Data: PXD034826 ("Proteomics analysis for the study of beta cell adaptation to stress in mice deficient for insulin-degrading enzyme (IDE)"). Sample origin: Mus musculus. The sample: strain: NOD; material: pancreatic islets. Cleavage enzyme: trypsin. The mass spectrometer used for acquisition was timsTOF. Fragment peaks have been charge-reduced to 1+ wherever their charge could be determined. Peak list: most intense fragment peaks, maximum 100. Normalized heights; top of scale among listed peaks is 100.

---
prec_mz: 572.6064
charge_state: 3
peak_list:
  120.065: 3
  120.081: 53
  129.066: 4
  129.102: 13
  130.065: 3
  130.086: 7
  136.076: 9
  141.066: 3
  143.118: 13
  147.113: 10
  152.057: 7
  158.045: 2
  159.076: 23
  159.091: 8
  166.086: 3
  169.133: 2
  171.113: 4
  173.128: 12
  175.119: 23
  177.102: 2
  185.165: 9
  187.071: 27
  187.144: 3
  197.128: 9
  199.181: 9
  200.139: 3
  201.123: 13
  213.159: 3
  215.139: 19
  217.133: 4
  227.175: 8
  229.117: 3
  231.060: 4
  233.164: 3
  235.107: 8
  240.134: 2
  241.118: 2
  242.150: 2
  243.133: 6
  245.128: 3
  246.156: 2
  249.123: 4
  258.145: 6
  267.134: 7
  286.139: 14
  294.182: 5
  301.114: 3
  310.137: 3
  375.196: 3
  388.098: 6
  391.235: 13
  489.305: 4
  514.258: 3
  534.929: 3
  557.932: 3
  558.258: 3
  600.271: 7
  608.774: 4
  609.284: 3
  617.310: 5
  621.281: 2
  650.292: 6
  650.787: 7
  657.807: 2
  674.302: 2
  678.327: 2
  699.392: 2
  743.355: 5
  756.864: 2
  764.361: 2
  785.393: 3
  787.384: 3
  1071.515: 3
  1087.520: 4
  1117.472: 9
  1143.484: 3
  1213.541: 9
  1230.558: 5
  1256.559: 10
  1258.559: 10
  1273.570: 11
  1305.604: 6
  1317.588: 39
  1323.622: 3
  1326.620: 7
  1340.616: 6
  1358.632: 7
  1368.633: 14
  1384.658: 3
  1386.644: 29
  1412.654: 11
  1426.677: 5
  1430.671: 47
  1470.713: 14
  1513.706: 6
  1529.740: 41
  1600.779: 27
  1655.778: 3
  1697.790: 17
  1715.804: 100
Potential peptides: no peptide assigned
Precursor neutral mass: 1714.797 Da